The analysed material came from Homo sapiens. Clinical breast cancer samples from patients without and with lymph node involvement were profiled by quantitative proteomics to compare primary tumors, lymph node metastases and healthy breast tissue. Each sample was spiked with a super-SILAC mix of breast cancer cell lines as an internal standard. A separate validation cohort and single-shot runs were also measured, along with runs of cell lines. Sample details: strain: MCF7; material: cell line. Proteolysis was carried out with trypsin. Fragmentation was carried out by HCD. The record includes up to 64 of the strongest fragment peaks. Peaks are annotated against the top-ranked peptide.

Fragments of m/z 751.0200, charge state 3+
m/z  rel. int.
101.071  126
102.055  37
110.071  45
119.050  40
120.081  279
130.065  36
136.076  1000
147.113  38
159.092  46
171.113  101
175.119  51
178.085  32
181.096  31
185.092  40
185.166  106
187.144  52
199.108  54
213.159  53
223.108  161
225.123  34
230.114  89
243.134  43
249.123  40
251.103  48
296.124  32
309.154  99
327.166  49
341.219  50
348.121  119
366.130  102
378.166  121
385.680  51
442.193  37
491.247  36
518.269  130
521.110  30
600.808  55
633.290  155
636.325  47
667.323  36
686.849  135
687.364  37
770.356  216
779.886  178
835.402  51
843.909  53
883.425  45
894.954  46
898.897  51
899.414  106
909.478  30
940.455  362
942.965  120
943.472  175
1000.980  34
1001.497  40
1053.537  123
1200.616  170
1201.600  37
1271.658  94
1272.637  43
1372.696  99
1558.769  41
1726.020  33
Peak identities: 175.119 [y1] | 518.269 [y4] | 633.290 [y5] | 770.356 [y6] | 385.680 [y6++] | 883.425 [y7] | 940.455 [y8] | 1053.537 [y9] | 1200.616 [y10] | 600.808 [y10++] | 1271.658 [y11] | 636.325 [y11++] | 1372.696 [y12] | 686.849 [y12++] | 1558.769 [y13] | 779.886 [y13++] | 894.954 [y15++] | 943.472 [y16++] | 1000.980 [y17++] | 251.103 [b2] | 366.130 [b3] | 835.402 [y14-H2O++] | 348.121 [b3-H2O] | 223.108 [a2] | 171.113 [int(LG)] | 181.096 [int(PT-H2O)] | 199.108 [int(PT)] | 101.071 [imm. Q] | 110.071 [imm. H] | 120.081 [imm. F] | 136.076 [imm. Y] | 159.092 [imm. W]
Proposed sequence: YSDPTQ(deam)WTAFLGLHDQSQR
Confidence: probable
Also possible: YSDPTQWTAFLGLHDQSQR selected as M+1 [outside chance]
Calculated monoisotopic mass: 2250.0342 Da; Precursor mass error: +1.8 ppm; Cleavages seen: 14 of 18; Precursor neutral mass: 2250.038 Da